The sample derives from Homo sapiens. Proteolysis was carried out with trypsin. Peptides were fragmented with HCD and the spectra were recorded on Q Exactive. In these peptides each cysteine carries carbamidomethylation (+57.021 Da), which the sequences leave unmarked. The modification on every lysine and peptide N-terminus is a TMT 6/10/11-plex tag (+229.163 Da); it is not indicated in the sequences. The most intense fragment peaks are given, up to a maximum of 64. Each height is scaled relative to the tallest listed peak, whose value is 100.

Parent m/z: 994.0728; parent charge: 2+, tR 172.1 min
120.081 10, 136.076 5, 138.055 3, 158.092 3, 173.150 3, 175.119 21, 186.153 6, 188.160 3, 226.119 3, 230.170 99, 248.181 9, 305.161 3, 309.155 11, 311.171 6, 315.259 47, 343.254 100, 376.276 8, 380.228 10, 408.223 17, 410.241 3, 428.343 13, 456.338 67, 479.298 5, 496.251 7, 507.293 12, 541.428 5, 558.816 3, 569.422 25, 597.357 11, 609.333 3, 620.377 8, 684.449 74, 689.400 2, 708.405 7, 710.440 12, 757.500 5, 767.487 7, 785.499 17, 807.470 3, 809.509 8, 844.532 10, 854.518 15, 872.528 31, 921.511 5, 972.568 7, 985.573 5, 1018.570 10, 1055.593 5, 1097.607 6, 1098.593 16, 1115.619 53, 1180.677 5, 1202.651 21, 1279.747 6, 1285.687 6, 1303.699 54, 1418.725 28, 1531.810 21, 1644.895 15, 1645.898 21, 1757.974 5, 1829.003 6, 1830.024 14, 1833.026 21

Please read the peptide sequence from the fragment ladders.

Taking the precursor at m/z 994.0728 with its charge of 2+, we get a neutral mass of 1986.131 Da.

From the C-terminus, the y series, with water plus one proton (19.018) as its origin:
y1 175.119: +156.101 = R
y? 496.251: +321.132 = an unassigned stretch
y? 609.333: +113.082 = L/I
y? 708.405: +99.072 = V
y? 807.470: +99.065 = V
y? 921.511: +114.041 = tentatively N, or G + G
y? 1018.570: +97.059 = P
y? 1115.619: +97.049 = P
y? 1202.651: +87.032 = S
y? 1303.699: +101.048 = T
y? 1418.725: +115.026 = D
y? 1531.810: +113.085 = L/I
y? 1644.895: +113.085 = L/I
Step from the final y ion to the whole peptide (MH+): 342.24 = L/I with the terminal +229.16

Take a proton (1.007) as the start and read the b series from the N-terminus:
b1 343.254: +342.247 = L/I with the terminal +229.16
b2 456.338: +113.084 = L/I
b3 569.422: +113.084 = L/I
b4 684.449: +115.027 = D
b5 785.499: +101.050 = T
b6 872.528: +87.029 = S
b? 1180.677: +308.149 = an unassigned stretch
b? 1279.747: +99.070 = V

Sequence with mass gaps: LLLDTSPP[gap 114.041]VVL[gap 321.132]R. Read L as L or I.

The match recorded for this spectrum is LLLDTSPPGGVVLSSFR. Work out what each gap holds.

114.041 = GG (calculated 114.043)
321.132 = SSF (calculated 321.132)
Its calculated mass is 1986.135 Da, and the precursor gives 1986.131.

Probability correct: 0.99
Interpreted peaks: imm(F) = 120.081, y1-NH3 = 158.092, y1 = 175.119, tag ion = 230.170, y2-NH3 = 305.161, int PPGG = 309.155, int PGGV = 311.171, a1 = 315.259, b1 = 343.254, int PPGGV = 408.223, int PGGVV = 410.241, a2 = 428.343, b2 = 456.338, y4 = 496.251, int PPGGVV = 507.293, a3 = 541.428, b3 = 569.422, y5 = 609.333, b4 = 684.449, y6 = 708.405, a5 = 757.500, b5-H2O = 767.487, b5 = 785.499, y7 = 807.470, a6 = 844.532, b6-H2O = 854.518, b6 = 872.528, y9 = 921.511, y10 = 1018.570, y11-H2O = 1097.607, y11-NH3 = 1098.593, y11 = 1115.619, b10 = 1180.677, y12 = 1202.651, b11 = 1279.747, y13-H2O = 1285.687, y13 = 1303.699, y14 = 1418.725, y15 = 1531.810, y16 = 1644.895, y16 iso1 = 1645.898